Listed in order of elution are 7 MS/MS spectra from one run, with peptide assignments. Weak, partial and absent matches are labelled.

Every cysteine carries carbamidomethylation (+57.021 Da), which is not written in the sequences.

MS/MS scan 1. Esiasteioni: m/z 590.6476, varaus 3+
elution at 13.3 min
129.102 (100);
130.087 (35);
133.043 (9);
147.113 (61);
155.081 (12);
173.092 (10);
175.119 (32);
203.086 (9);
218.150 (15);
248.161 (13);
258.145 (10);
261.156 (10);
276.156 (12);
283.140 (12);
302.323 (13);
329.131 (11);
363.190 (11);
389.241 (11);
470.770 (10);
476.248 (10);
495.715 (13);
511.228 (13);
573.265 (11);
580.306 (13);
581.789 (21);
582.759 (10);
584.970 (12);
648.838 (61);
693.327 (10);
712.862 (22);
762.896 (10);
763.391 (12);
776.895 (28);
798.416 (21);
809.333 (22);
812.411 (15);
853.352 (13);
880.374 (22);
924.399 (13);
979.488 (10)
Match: IRDAGTAVRPSGDQQAK - very likely
Fragment matches: 129.102: y1-H2O; 130.087: y1-NH3; 147.113: y1; 218.150: y2; 470.770: b9^2; 584.970: parent-NH3^3; 648.838: b13^2; 712.862: b14^2; 776.895: b15^2; 812.411: b16^2

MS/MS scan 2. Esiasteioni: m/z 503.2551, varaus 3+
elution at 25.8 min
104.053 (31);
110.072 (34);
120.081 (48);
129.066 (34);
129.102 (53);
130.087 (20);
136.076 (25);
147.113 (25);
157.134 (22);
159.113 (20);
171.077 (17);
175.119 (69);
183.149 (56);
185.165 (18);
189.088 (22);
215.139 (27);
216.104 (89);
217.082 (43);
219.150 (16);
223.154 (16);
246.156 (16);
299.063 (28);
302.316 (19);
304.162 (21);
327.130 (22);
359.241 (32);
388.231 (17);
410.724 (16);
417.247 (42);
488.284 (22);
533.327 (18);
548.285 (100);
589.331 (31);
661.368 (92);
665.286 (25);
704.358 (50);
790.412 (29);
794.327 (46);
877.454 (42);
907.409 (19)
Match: KKSEQLEMETER - likely or KKSEQIEMETER - long shot
Mass alone cannot separate the I and L versions.
Fragment matches under the best match: 104.053: imm. M; 129.102: b2^2; 175.119: y1; 304.162: y2; 665.286: y5; 794.327: y6; 907.409: y7

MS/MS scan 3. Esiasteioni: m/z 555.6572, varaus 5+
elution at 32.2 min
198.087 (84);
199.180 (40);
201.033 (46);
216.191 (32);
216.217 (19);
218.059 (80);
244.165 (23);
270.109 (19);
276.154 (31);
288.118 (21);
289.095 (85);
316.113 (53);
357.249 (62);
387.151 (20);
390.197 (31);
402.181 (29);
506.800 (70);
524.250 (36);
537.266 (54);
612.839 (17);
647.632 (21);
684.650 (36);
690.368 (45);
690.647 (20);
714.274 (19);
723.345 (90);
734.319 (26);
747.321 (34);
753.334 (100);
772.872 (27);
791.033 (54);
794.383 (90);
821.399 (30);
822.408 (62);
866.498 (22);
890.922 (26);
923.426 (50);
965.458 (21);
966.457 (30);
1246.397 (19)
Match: unassigned

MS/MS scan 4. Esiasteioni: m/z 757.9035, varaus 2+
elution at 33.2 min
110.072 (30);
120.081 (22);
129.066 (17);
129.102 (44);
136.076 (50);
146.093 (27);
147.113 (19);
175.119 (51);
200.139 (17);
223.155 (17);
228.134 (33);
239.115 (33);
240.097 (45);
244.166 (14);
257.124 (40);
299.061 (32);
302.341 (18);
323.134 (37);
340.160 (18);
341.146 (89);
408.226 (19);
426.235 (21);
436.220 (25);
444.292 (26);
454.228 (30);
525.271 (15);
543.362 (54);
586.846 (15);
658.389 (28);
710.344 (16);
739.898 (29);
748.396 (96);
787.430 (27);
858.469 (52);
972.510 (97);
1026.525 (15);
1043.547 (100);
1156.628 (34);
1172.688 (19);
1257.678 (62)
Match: unidentified

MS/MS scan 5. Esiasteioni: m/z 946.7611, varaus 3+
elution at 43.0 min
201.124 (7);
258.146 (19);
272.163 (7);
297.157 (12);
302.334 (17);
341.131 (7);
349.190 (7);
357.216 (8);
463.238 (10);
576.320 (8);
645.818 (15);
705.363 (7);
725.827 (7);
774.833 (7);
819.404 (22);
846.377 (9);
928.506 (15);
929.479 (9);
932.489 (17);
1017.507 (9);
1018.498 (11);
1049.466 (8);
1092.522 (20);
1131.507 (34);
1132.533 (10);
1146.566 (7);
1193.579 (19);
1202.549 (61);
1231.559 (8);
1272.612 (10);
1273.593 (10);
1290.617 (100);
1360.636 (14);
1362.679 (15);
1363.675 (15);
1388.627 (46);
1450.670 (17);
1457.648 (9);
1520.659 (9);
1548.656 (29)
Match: SGIVVDRCEDAWCPTCINELNMAK - near certain
Fragment matches: 201.124: y2-NH3; 258.146: b3; 349.190: y3; 357.216: b4; 463.238: y4; 576.320: y5; 645.818: y11^2; 705.363: y6; 725.827: y12^2; 774.833: b13^2; 819.404: y7; 932.489: y8; 1092.522: y9; 1131.507: b10; 1193.579: y10; 1202.549: b11; 1272.612: y11-H2O; 1273.593: y11-NH3; 1290.617: y11; 1360.636: a12; 1388.627: b12; 1450.670: y12; 1520.659: a13; 1548.656: b13

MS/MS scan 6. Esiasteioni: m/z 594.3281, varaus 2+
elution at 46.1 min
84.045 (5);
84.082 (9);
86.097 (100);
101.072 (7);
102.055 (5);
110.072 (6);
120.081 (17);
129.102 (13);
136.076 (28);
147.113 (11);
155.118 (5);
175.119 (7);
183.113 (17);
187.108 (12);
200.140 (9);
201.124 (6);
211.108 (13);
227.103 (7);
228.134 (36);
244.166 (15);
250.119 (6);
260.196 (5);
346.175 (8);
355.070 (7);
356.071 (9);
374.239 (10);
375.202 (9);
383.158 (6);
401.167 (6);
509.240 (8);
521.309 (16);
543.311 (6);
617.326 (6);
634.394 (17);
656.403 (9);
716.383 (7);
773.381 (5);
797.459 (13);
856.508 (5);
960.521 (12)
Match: LNYYLFNLK - near certain
Fragment matches: 84.082: imm. K-NH3; 86.097: imm. L/I; 120.081: imm. F; 129.102: y1-H2O; 136.076: imm. Y; 147.113: y1; 200.140: a2; 211.108: b2-NH3; 228.134: b2; 260.196: y2; 374.239: y3; 375.202: internal-LFN; 521.309: y4; 634.394: y5; 797.459: y6; 960.521: y7

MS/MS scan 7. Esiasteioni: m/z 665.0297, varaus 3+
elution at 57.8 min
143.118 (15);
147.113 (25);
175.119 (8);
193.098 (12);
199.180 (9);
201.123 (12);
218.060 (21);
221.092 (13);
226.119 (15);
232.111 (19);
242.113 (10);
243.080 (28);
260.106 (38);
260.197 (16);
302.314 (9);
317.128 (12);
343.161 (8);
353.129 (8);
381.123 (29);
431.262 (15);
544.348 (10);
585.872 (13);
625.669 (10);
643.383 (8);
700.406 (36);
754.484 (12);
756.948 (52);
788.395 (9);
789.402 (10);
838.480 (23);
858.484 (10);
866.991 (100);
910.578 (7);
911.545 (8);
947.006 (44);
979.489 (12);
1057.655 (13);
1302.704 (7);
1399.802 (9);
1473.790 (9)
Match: unknown
A peptide near this m/z would explain some peaks: VCGYLNDLFRPILGNLK (3+), giving 147.113: y1; 260.106: b2; 260.197: y2; 317.128: b3; 431.262: y4; 544.348: y5; 754.484: y7; 910.578: y8; 1057.655: y9; 1399.802: y12

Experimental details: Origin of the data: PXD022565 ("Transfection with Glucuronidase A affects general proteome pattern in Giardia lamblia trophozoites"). The origin of the sample is Giardia duodenalis assemblage B. The study tests how stable transfection with a plasmid expressing a foreign gene (E. coli glucuronidase A, GusA, with a puromycin resistance marker) changes the whole proteome of Giardia lamblia WBC6 trophozoites. Untransfected and GusA-transfected trophozoites were compared by label-free shotgun proteomics with three biological replicates each and three repeat injections. Sample conditions: strain: WBC6; material: trophozoites; genotype: wild type (untransfected); medium: modified TYI-S-33. Proteolysis was carried out with trypsin. MS2 spectra: HCD, acquired on Q Exactive HF.